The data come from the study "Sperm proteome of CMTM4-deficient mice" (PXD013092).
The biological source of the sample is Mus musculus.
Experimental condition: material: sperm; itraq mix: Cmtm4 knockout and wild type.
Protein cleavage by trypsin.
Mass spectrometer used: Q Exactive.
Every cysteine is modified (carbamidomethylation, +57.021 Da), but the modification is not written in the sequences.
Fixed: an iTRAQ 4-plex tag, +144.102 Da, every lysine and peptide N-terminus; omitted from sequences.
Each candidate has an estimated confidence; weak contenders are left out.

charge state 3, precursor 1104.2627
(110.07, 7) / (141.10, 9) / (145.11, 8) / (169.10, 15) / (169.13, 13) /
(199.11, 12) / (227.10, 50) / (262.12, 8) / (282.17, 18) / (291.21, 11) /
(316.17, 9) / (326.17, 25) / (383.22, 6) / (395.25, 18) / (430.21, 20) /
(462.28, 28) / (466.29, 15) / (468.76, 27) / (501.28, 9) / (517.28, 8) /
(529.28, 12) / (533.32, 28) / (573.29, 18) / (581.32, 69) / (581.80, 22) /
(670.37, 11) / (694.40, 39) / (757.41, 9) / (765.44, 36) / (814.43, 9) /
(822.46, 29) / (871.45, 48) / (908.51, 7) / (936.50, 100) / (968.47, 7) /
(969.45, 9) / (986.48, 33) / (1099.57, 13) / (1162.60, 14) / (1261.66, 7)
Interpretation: HIADLAGNPEVILPVPAFNVIN[Deamidated]GGSHAGNK (confident)
PTMs: deamidation on N22 | Calculated mass: 3309.7713 Da | Mass error: -1.5 ppm | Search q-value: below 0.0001 | Order not fixed by the main ion series: I12-V20, G28-N29
Fragment assignments: {"291.21": "y(1)", "462.28": "y(3)", "533.32": "y(4)", "670.37": "y(5)", "757.41": "y(6)", "814.43": "y(7)", "871.45": "y(8)", "986.48": "y(9)", "1099.57": "y(10)", "282.17": "b(1)", "395.25": "b(2)", "466.29": "b(3)", "581.32": "b(4)", "694.40": "b(5)", "765.44": "b(6)", "383.22": "b(6)^2", "822.46": "b(7)", "936.50": "b(8)", "468.76": "b(8)^2", "517.28": "b(9)^2", "1162.60": "b(10)", "581.80": "b(10)^2", "1261.66": "b(11)", "968.47": "y(9)-H2O", "969.45": "y(9)-NH3", "573.29": "b(10)-NH3^2", "908.51": "a(8)", "141.10": "int(PA-CO)", "169.10": "int(PA)", "199.11": "int(PE-CO)", "227.10": "int(PE)", "262.12": "int(FN)", "316.17": "int(PAF)", "326.17": "int(PEV)", "430.21": "int(PAFN)", "529.28": "int(PAFNV)", "110.07": "Imm-H", "145.11": "cleaved tag"}